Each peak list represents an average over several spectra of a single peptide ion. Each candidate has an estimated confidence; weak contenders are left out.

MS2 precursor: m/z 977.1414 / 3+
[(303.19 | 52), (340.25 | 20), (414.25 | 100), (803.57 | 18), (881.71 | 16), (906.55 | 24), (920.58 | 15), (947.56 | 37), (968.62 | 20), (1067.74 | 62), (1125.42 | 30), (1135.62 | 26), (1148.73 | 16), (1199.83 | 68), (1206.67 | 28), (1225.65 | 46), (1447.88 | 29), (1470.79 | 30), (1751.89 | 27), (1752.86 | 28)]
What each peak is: {"y11": 1199.83, "y14 +SLA": 1470.79, "y17 +SGH": 1751.89, "y21²⁺": 1067.74, "y22²⁺ +D": 1125.42, "y27³⁺": 920.58, "b4": 414.25, "y17 iso1": 1752.86}
Sequence: IGDQVPADGVLISGHSLAIDESSM[+15.9949]TGESK
Probability: 60%
Runners-up: anything else (40%)

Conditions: The sample was prepared from Zea mays. Fragmentation mode: HCD. MS2 resolution: low (0.5 m/z tolerance).